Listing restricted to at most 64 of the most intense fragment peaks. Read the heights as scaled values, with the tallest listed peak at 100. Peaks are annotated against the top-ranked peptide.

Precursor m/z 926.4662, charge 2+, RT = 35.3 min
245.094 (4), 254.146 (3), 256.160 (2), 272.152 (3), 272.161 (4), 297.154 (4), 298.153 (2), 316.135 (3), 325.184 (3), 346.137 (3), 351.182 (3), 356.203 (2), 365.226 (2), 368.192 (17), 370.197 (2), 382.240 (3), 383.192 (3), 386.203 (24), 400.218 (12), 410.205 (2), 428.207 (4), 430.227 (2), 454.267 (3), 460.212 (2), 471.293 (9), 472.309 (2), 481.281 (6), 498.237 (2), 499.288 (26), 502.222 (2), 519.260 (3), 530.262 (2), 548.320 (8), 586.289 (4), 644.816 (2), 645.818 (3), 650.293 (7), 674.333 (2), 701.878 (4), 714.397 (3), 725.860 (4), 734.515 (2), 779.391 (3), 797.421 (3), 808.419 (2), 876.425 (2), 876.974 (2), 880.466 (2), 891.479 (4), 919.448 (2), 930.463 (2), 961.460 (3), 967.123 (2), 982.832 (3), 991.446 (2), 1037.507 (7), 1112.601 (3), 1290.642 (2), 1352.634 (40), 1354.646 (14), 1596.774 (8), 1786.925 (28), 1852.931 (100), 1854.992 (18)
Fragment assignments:
  650.29 y6
  891.48 y8
  1596.77 y15
  961.46 b10
  1112.60 y11-CH4SO
Peptide: GVVFDTGGLDIKPSSGM(ox)R
Certainty: possible
Next best: VQSAIPM(ox)ATVC(cam)EPYIR as its M+1 isotope, unlikely
More than one sequence is compatible with the scan.

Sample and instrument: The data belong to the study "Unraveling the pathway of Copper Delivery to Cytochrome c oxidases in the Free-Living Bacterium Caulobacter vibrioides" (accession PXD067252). The biological material was derived from Caulobacter vibrioides NA1000. Recorded for this sample: strain: NA1000; material: whole cells. Digestion was done with trypsin. Note that the instrument was timsTOF Pro.